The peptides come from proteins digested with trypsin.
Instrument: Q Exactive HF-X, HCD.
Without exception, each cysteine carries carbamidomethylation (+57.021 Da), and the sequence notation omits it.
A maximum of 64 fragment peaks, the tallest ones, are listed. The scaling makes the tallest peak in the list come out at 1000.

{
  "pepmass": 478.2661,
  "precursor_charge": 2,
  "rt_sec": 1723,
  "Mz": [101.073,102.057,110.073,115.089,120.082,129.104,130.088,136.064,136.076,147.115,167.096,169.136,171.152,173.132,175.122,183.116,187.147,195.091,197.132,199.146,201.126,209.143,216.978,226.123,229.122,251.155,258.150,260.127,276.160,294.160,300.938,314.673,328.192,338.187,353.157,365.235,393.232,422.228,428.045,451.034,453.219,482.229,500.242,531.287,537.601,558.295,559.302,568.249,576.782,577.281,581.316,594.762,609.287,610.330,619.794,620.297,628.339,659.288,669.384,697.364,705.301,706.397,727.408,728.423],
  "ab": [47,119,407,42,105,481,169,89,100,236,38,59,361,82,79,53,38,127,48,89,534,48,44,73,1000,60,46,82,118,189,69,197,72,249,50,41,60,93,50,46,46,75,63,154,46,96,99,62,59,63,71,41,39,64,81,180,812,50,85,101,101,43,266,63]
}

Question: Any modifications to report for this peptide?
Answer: No reportable modification.

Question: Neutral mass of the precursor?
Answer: 954.518 Da, the result of (m/z minus 1.00728) times 2.

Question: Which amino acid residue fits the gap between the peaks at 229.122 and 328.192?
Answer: Observed difference: 99.070. Matching residue: valine (V). Residue mass: 99.068.

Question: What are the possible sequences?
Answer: VEVPPSEAK (prob. 98%)

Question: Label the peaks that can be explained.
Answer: b2 at 229.122; y6 at 628.339; a2 at 201.126; y1-H2O at 129.104; y7 at 727.408; y1 at 147.115; y6^2+ at 314.673; y1-NH3 at 130.088; y5 at 531.287; imm. E at 102.057; internal-PPSEA at 482.229; b3 at 328.192; y6-H2O at 610.330; internal-VP-CO at 169.136; internal-VP at 197.132